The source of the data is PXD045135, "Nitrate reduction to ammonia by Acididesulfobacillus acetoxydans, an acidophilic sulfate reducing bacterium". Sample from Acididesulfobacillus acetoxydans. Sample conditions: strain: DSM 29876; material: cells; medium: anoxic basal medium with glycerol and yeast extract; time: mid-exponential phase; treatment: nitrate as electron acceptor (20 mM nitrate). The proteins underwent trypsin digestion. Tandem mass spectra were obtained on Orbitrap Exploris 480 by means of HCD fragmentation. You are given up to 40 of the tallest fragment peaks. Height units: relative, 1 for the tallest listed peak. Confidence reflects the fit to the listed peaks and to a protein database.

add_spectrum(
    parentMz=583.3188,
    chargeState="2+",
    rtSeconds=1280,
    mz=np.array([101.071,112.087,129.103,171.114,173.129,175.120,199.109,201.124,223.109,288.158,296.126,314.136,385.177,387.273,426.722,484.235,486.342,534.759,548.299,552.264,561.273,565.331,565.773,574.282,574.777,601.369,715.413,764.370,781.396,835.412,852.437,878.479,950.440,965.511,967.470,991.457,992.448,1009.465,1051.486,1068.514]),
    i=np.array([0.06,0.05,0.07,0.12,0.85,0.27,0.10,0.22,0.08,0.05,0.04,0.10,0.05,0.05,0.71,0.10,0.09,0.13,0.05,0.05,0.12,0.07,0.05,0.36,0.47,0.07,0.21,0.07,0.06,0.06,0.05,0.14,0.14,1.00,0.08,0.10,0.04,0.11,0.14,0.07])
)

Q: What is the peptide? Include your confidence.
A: TVSYNDVLVR
Certainty: 99%

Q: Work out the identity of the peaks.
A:
112.087  imm(R-NH3)
173.129  a2
175.120  y1
201.124  b2
288.158  b3
387.273  y3
486.342  y4
601.369  y5
715.413  y6
878.479  y7
965.511  y8